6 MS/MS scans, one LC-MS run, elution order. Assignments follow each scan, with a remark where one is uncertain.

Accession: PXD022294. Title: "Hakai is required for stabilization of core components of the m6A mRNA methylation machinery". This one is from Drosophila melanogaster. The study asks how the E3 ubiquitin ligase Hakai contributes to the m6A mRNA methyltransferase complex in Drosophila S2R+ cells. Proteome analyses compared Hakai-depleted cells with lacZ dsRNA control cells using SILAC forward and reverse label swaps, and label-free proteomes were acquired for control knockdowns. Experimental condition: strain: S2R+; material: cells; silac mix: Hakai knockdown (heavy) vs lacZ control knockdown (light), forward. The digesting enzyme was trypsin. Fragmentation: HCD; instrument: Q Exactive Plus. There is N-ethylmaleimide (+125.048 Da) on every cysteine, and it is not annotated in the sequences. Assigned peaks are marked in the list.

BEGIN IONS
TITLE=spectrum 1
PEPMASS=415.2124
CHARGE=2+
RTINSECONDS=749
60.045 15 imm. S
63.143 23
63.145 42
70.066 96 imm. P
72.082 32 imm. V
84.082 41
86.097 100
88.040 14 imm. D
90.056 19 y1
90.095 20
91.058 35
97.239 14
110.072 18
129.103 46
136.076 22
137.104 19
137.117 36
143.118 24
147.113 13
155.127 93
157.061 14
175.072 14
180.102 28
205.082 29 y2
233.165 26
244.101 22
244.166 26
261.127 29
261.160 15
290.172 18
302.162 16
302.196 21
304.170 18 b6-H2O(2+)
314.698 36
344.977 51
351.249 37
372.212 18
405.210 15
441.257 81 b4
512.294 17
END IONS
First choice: RVANPSDA, possible, 50%

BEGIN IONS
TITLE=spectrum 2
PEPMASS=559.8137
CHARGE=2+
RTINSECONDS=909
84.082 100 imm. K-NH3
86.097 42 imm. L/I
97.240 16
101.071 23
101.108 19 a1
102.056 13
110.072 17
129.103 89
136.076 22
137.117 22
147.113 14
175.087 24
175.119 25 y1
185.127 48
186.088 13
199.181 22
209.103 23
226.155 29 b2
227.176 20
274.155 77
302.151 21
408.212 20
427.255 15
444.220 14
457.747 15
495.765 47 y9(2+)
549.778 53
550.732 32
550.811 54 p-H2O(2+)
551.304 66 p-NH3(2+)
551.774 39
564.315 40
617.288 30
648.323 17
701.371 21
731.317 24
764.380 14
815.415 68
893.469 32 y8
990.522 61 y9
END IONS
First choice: KPSTTNITTR, possible, 60%

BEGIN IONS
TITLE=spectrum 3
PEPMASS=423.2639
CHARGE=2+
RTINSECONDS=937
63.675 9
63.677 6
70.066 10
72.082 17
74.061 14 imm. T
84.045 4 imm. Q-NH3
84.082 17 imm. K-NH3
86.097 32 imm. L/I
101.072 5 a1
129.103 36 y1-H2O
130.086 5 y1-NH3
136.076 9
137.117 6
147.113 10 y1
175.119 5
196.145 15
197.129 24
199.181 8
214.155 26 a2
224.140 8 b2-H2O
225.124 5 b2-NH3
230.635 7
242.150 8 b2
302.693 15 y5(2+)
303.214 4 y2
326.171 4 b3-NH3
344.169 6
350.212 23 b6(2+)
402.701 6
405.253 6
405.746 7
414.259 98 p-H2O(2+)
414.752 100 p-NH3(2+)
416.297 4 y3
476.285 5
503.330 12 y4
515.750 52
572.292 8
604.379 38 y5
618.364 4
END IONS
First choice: QITSLRK, probable, 90%
Mods: none
Bonds covered: 5 of 6
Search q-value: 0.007
From protein: alpha-glucosidase (CD98hc, A0A0B4KGE4)

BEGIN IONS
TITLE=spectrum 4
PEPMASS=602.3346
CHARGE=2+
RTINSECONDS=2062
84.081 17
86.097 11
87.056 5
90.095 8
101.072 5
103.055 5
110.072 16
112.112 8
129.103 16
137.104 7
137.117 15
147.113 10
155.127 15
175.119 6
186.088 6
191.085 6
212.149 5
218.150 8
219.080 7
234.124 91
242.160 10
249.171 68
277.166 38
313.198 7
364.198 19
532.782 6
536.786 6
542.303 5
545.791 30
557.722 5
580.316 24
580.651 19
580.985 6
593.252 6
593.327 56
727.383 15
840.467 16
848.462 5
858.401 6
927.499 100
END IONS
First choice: unknown

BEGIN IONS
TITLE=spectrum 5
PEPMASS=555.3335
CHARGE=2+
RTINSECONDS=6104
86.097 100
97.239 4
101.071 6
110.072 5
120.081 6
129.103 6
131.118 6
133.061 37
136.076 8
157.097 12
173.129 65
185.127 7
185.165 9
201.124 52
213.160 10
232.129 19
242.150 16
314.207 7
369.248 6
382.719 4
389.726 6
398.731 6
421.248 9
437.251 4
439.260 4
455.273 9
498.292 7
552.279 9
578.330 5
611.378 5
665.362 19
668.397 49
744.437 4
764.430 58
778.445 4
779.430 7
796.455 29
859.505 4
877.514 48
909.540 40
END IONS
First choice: unidentified

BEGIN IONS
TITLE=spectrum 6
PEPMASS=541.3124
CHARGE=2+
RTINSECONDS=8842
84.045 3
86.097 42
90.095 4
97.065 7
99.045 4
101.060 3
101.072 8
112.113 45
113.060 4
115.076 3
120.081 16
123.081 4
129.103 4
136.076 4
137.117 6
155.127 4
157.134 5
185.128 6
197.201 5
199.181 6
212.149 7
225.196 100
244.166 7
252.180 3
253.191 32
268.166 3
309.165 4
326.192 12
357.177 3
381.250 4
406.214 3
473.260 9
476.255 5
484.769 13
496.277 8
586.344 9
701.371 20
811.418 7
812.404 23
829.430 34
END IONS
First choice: no confident match